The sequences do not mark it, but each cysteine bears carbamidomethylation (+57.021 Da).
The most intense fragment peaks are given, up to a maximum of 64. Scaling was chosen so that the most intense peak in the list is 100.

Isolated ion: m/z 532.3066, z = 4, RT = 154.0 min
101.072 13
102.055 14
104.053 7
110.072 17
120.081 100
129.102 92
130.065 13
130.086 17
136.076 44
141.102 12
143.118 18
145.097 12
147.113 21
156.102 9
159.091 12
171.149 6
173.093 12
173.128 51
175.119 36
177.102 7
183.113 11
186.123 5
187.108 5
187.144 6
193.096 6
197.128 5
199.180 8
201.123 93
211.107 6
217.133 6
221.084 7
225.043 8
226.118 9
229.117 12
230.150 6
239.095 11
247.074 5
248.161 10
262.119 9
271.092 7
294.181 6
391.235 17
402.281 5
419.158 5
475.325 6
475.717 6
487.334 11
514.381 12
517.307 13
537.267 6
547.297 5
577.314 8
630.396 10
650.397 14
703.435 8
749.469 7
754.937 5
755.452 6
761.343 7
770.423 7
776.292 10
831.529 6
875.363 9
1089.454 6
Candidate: DIFNKGFGFGLVKLDVKTK
Match probability: 90%
Modifications: none
Molecular formula: C101H160N24O26
Calculated mass: 2125.1936 Da
Protein match: Non-selective voltage-gated ion channel VDAC2 (VDAC2, P45880)
Location: 27-45
Organism: Homo sapiens
Order not fixed by the main ion series: D1-I2, F3-K5, G6-V12, L14-D15, V16-K17
Annotation: 120.081 [F immonium]; 129.102 [y1-H2O]; 130.086 [y1-NH3]; 147.113 [y1]; 201.123 [a2]; 211.107 [b2-H2O]; 229.117 [b2]; 230.150 [y2-H2O]; 248.161 [y2]; 262.119 [internal GFG]; 475.325 [y4]; 703.435 [y6]; 754.937 [y14^2]; 831.529 [y7]

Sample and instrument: The specimen is from Homo sapiens. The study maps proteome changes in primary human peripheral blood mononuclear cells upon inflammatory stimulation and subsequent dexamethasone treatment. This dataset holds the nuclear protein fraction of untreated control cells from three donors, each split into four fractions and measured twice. Sample conditions: material: peripheral blood mononuclear cells; treatment: untreated control; extract: nuclear proteins; method: Q Exactive LC-MS/MS. Proteolytic enzyme: trypsin. Fragmentation method: HCD.